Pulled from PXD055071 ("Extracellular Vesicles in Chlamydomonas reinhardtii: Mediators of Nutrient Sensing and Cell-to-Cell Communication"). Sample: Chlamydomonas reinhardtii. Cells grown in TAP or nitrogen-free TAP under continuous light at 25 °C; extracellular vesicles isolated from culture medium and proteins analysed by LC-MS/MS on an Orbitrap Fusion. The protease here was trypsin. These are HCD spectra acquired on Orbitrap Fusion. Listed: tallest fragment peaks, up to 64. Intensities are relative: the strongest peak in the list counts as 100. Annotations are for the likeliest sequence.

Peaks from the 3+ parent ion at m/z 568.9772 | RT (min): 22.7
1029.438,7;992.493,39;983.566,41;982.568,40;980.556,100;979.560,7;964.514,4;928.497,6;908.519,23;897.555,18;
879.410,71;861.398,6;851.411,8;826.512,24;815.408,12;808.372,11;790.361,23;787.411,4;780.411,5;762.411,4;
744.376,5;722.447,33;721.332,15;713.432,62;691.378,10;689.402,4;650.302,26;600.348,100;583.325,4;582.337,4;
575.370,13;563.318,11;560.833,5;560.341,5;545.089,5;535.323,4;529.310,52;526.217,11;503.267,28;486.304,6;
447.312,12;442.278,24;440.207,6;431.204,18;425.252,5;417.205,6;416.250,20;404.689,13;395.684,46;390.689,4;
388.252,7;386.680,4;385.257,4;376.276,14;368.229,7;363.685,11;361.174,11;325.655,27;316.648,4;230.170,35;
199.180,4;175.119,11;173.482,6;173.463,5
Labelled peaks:
mz,ion
175.119,y1
385.257,y3
442.278,y4
529.310,y5
600.348,y6
713.432,y7
826.512,y8
897.555,y9
503.267,b3
650.302,b4
808.372,b6
879.410,b7
992.493,b8
368.229,y3-17
425.252,y4-17
582.337,y6-18
583.325,y6-17
744.376,b6-64
790.361,b6-18
815.408,b7-64
861.398,b7-18
928.497,b8-64
851.411,a7
230.170,whole tag
Match: [TMT6plex]-GTDM[Oxidation]ASALIASGPLR
Estimated confidence: 99%
Theoretical neutral mass: 1703.9079 Da
Bond coverage: 10 of 14
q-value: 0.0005
Protein match: Fungal lipase-type domain-containing protein (CHLRE_09g399400v5, A0A2K3DCY5)
Residues: 755-769
Order taken from the database: G1-D3, A5-S6, P13-L14